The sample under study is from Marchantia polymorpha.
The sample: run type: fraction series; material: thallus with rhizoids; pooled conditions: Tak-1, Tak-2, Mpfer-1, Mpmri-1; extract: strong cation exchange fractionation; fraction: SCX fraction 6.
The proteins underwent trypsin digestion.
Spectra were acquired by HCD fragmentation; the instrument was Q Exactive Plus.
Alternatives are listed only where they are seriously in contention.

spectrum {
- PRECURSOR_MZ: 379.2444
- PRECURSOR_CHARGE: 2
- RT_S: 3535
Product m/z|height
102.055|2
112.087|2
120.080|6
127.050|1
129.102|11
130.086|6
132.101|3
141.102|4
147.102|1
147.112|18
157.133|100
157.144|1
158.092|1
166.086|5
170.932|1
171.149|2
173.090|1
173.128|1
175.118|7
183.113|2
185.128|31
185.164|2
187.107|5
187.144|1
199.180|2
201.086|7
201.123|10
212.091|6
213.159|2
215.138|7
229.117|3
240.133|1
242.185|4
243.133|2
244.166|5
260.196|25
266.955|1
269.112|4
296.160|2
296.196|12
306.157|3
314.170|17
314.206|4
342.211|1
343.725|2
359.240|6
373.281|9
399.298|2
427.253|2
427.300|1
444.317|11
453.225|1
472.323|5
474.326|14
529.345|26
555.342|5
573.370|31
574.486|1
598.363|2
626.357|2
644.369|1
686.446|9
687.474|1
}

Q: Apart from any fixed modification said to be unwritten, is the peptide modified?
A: No, there is none to report.

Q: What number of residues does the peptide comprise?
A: 7 residues in total.

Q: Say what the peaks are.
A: 157.13 (a2); 185.13 (b2); 260.20 (y2); 147.11 (y1); 314.17 (b3); 129.10 (y1-18); 444.32 (y4); 373.28 (y3); 686.45 (y6); 201.09 (internal-EA); 215.14 (internal-LE-28); 130.09 (y1-17); 242.19 (y2-18); 296.16 (b3-18); 427.25 (internal-LEAL); 343.73 (y6^2+); 243.13 (internal-LE); 102.06 (E immonium); 173.09 (internal-EA-28)

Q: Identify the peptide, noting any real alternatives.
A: ALEALLK 0.99

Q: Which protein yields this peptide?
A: DUF1995 domain-containing protein (AXG93_2278s1230, A0A176WGM7), residues 360 to 366 (other genes whose proteins hold it: 1).

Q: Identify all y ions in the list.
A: y1, y2, y3, y4 and y6.